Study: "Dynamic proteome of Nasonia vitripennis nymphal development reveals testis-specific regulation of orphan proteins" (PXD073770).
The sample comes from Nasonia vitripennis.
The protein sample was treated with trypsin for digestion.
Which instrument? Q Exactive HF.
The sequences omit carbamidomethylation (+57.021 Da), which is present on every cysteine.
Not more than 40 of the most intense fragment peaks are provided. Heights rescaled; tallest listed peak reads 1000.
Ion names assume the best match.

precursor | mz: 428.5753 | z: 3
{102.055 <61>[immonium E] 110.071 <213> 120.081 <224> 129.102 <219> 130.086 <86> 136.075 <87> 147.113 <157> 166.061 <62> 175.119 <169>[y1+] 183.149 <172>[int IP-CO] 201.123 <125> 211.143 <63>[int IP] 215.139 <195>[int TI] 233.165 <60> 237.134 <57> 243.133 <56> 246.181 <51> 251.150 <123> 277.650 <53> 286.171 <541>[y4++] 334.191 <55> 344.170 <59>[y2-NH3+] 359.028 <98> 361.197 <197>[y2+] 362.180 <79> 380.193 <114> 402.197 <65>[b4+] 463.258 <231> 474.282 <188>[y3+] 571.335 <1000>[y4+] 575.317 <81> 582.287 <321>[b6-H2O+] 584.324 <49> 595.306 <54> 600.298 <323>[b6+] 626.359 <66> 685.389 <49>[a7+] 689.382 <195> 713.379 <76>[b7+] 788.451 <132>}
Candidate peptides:
* KESGPTIPIWR (confidence 0.99)
Formula: C59H94N16O16; Mass error: +0.5 ppm; Share of listed intensity explained: 56%; Bond coverage: 6 of 10; From protein: Major facilitator superfamily (MFS) profile domain-containing protein (116415675, A0A7M7IT26); Residues: 239-249; Measured neutral mass: 1282.704 Da